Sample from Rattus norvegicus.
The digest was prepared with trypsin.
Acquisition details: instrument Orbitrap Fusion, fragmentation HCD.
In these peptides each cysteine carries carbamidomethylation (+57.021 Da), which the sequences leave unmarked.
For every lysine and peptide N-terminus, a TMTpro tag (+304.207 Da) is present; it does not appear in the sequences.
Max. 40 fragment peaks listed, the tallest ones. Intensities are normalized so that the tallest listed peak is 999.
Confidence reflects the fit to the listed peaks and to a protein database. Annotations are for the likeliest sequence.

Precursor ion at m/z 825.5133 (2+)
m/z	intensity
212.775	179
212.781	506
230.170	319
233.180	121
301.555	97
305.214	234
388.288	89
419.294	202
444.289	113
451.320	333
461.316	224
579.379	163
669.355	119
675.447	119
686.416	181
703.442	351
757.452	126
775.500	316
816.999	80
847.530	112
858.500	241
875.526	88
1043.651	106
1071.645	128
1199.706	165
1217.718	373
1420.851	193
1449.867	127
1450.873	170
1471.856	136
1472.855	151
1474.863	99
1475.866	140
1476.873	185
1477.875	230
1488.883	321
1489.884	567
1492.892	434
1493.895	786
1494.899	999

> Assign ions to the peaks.
y1 +K 451.320 | y2 +Q 579.379 | y4 +PV 775.500 | b1 +R 461.316 | b3 +LE 703.442 | b5 +AT 875.526 | b7 +PV 1071.645 | b8 +Q 1199.706 | b3-NH3 686.416 | b4-NH3 757.452 | b5-NH3 858.500 | a3 675.447 | a5 847.530 | a7 1043.651 | parent-NH3++ 816.999 | intact tag 305.214

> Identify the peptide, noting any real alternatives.
RLEATPVQK (98%)

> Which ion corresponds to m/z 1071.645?
That's b7 at m/z 1071.645, in other words the first 7 residues (RLEATPV), charge 1+.

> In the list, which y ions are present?
y1, y2 and y4.